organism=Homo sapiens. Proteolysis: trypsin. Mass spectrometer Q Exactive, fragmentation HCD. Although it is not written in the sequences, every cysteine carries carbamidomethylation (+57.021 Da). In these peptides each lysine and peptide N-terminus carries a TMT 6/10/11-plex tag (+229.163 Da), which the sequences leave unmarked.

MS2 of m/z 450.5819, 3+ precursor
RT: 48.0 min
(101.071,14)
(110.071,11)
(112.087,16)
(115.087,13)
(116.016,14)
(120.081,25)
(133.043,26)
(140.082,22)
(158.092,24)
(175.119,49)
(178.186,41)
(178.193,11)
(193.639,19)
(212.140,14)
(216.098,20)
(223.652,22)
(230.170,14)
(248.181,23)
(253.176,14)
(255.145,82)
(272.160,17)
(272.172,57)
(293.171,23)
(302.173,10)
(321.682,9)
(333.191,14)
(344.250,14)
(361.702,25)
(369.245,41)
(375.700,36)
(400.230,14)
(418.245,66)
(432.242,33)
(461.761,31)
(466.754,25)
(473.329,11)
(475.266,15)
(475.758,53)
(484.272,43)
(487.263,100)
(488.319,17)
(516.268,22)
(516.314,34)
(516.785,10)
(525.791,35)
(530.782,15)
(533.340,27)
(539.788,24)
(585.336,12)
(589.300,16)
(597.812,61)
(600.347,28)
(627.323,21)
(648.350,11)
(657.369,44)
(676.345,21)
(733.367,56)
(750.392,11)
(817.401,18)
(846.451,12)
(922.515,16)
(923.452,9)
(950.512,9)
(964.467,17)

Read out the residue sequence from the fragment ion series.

Precursor (3+) at m/z 450.5819: neutral mass 1348.724 Da.

y ladder (C-terminus first), start = water + proton (19.018):
y1 175.119: +156.101 = R
y2 272.172: +97.053 = P
y3 400.230: +128.058 = Q
y4 487.263: +87.033 = S
y5 600.347: +113.084 = L/I
y6 657.369: +57.022 = G
y7 817.401: +160.032 = C(+57.02)
y8 964.467: +147.066 = F
Between the last y ion and the whole peptide (MH+): 385.26 = R with the terminal +229.16

b ions in order from the N-terminus, measured from a proton (1.007):
b2 533.340: +532.333 = a mass that would fit F + R, after taking off the terminal +229.16
b4 750.392: +217.052 = a mass that would fit C(+57.02) + G
b6 950.512: +200.120 = a mass that would fit L/I + S, or T + V
Gap between the last b ion and the whole peptide (MH+, less water): 381.21 = a stretch of undetermined residues

The matching sequence is RFCGLSQPR, which has a calculated mass of 1348.724 Da. Telling L from I takes more than these masses.

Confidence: 0.99
Fragment ions: 175.119 (y1); 272.172 (y2); 400.230 (y3); 487.263 (y4); 600.347 (y5); 657.369 (y6); 817.401 (y7); 964.467 (y8); 193.639 (b1++); 533.340 (b2); 750.392 (b4); 375.700 (b4++); 432.242 (b5++); 950.512 (b6); 475.758 (b6++); 539.788 (b7++); 158.092 (y1-NH3); 255.145 (y2-NH3); 516.314 (b2-NH3); 676.345 (b3-NH3); 733.367 (b4-NH3); 846.451 (b5-NH3); 466.754 (b6-H2O++); 530.782 (b7-H2O++); 922.515 (a6); 216.098 (int SQ); 101.071 (immonium Q); 112.087 (immonium R-NH3); 120.081 (immonium F); 133.043 (immonium C(cam)); 230.170 (whole tag)